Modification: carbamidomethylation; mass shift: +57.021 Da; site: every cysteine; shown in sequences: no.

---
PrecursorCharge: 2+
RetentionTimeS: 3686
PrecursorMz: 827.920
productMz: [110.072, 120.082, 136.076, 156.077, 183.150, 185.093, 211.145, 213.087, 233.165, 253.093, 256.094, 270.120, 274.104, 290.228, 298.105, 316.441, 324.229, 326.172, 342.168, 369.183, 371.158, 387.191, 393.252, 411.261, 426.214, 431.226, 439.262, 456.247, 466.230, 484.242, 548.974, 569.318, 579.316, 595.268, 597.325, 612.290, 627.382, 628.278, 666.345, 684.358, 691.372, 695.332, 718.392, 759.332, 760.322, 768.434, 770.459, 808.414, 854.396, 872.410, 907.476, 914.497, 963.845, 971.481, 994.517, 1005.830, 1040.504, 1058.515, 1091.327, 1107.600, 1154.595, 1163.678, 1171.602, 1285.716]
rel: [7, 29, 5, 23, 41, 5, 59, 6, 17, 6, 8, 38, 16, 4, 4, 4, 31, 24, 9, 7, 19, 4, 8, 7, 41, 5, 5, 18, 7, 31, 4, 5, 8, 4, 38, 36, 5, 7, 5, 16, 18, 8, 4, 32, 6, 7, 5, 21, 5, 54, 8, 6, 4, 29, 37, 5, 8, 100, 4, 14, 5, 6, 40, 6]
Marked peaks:
156.077  y1 +H
270.120  y2 +N
426.214  y4 +GV
612.290  y5 +W
759.332  y6 +M(ox)
872.410  y7 +L
971.481  y8 +V
1058.515  y9 +S
1171.602  y10 +L
691.372  y12++ +PL
274.104  b3 +ASD
371.158  b4 +P
484.242  b5 +L
597.325  b6 +L
684.358  b7 +S
253.093  y2-NH3
595.268  y5-NH3
695.332  y6-CH4SO
808.414  y7-CH4SO
907.476  y8-CH4SO
994.517  y9-CH4SO
1040.504  y9-H2O
1107.600  y10-CH4SO
256.094  b3-H2O
466.230  b5-H2O
579.316  b6-H2O
666.345  b7-H2O
456.247  a5
183.150  int(PL-CO)
185.093  int(DP-CO)
211.145  int(PL)
213.087  int(DP)
324.229  int(PLL)
326.172  int(DPL)
411.261  int(PLLS)
110.072  immonium H
Possible sequences: {"ASDPLLSVLM(ox)WGVNH": 0.99}
Chemical formula: C74H115N19O22S
Calculated monoisotopic mass: 1653.8185 Da
Backbone bonds with an ion: 11 of 14
Protein's organism: Homo sapiens
Stretches of unproven order: A1-D3, G12-V13

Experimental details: The sample under study is from Homo sapiens. These are HCD spectra.